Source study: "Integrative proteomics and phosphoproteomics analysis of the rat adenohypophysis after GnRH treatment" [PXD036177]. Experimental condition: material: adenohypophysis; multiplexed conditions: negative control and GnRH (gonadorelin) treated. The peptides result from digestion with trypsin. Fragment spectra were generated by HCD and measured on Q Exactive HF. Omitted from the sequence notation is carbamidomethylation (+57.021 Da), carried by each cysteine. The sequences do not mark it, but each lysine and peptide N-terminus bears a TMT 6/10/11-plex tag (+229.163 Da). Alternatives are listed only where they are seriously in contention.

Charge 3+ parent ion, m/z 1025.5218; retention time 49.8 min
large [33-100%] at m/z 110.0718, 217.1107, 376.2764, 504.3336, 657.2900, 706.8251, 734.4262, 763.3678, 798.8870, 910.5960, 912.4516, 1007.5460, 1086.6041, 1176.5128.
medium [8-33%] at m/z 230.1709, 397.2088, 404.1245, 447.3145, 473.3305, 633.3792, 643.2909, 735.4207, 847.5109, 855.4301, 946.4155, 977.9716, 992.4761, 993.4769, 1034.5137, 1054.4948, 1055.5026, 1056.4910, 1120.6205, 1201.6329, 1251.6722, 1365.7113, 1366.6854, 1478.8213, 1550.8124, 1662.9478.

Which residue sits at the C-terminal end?
Lysine, written K.

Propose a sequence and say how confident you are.
VEEEDDTEHVLALNMLCLTEGAK (0.99)

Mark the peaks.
{"110.0718": "Imm-H", "230.1709": "intact tag", "376.2764": "y(1)", "447.3145": "y(2)", "504.3336": "y(3)", "633.3792": "y(4)", "657.2900": "b(9) 2+", "706.8251": "b(10) 2+", "734.4262": "y(5)", "763.3678": "b(11) 2+", "798.8870": "b(12) 2+", "847.5109": "y(6)", "855.4301": "b(13) 2+", "912.4516": "b(14) 2+", "946.4155": "b(6)", "977.9716": "b(15) 2+", "1007.5460": "y(7)", "1034.5137": "b(16) 2+", "1120.6205": "y(8)", "1176.5128": "b(8)", "1251.6722": "y(9)", "1365.7113": "y(10)"}

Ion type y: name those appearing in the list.
y1, y2, y3, y4, y5, y6, y7, y8, y9 and y10.